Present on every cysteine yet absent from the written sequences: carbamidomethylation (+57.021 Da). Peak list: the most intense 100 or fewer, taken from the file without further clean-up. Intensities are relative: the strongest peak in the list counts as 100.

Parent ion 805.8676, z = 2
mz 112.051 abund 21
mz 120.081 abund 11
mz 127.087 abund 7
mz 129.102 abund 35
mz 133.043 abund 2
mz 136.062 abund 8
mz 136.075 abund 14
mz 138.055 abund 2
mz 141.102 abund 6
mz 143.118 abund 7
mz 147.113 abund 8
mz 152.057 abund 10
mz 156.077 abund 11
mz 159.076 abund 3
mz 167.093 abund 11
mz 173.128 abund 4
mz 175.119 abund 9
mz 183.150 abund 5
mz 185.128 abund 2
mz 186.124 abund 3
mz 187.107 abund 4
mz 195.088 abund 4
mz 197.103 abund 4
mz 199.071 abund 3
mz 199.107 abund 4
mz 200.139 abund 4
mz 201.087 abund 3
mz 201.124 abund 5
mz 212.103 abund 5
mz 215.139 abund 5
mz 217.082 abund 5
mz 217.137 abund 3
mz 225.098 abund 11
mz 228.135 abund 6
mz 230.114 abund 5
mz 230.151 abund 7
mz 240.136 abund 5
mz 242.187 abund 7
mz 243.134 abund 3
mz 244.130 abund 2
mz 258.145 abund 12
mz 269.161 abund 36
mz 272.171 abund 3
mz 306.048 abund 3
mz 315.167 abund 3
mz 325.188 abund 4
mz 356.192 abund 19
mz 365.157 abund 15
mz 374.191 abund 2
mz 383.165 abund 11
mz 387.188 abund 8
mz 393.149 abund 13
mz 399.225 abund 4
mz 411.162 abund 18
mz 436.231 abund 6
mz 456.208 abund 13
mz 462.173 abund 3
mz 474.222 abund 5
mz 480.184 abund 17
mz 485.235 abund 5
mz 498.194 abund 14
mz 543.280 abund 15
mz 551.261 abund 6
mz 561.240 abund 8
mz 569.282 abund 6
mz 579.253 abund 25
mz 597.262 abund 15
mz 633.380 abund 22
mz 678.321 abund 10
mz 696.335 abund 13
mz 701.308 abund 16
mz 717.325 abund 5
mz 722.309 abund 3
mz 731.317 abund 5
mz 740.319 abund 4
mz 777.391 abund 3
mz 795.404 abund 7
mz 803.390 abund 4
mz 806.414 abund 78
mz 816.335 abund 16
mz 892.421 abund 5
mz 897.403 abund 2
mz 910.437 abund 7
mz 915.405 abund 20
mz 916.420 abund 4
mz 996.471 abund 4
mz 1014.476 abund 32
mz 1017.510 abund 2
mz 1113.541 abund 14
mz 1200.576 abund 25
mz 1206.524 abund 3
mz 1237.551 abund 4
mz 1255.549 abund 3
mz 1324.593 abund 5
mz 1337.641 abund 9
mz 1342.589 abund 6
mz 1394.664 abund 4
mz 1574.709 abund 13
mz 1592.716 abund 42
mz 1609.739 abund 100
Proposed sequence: ESGHSVVVDSEESHL
Match confidence: 99%
Runners-up: none found
Modified residues: none
Chemical formula: C66H103N19O28
Theoretical neutral mass: 1609.7220 Da
Mass error: -0.8 ppm
Matched intensity: 37%
Bonds covered: 12 of 14
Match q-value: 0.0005
Protein: Transport and Golgi organization protein 1 homolog (Mia3, Q8BI84)
Protein positions: 781-795
Neutral mass: 1609.721 Da
Peptide ends: one end was not made by the enzyme
Stretches of unproven order: E1-S2, S10-E11
Peaks accounted for:
m/z 199.071: b_2-H2O
m/z 217.082: b_2
m/z 269.161: y_2
m/z 356.192: y_3
m/z 383.165: a_4
m/z 393.149: b_4-H2O
m/z 411.162: b_4
m/z 480.184: b_5-H2O
m/z 485.235: y_4
m/z 498.194: b_5
m/z 579.253: b_6-H2O
m/z 597.262: b_6
m/z 678.321: b_7-H2O
m/z 696.335: b_7
m/z 701.308: y_6
m/z 731.317: b_14-H2O++
m/z 740.319: b_14++
m/z 777.391: b_8-H2O
m/z 795.404: b_8
m/z 816.335: y_7
m/z 892.421: b_9-H2O
m/z 897.403: y_8-H2O
m/z 910.437: b_9
m/z 915.405: y_8
m/z 996.471: y_9-H2O
m/z 1014.476: y_9
m/z 1113.541: y_10
m/z 1200.576: y_11
m/z 1237.551: b_12-H2O
m/z 1255.549: b_12
m/z 1337.641: y_12
m/z 1342.589: b_13
m/z 1394.664: y_13

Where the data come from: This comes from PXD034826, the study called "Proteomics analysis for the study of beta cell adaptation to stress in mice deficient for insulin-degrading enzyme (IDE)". Sample organism: Mus musculus. The study asks how deficiency of insulin-degrading enzyme (IDE) affects protein homeostasis and the unfolded protein response in pancreatic beta cells. Islets from three IDE knockout and three wild-type non-obese diabetic (NOD) mice were compared by label-free proteomics, each sample injected three times. Conditions of this sample: strain: NOD; material: pancreatic islets. Cleavage enzyme: trypsin. The spectra were recorded on timsTOF. Peaks come from MaxQuant's processed lists, in which most multiply charged fragments are given as 1+.